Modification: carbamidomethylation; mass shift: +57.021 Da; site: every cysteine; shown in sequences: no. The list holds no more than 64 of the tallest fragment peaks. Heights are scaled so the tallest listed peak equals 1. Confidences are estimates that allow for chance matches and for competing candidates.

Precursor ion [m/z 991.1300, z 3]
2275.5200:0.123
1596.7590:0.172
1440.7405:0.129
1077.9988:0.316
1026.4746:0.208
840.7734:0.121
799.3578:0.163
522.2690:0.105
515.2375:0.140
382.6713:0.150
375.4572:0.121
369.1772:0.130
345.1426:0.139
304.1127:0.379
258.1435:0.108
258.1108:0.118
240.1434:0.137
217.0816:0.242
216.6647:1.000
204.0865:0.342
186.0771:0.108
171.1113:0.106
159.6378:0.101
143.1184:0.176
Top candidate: VASEQSSQPTCTVGVWIDAGSRYESEK
Conf.: 0.60
Neutral mass: 2970.368 Da
Fragment matches: a2 = 143.1184 | b2 = 171.1113 | b3 = 258.1435 | b4-18 = 369.1772 | b5 = 515.2375 | b8-18 = 799.3578 | y9 = 1026.4746 | y19^2 = 1077.9988 | y14 = 1596.7590

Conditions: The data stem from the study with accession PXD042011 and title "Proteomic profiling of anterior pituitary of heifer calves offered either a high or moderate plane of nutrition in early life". Sample: Bos taurus. Experimental condition: material: anterior pituitary; time: 21 weeks of age. The peptides come from proteins digested with trypsin. MS2 spectra: HCD, acquired on Q Exactive HF.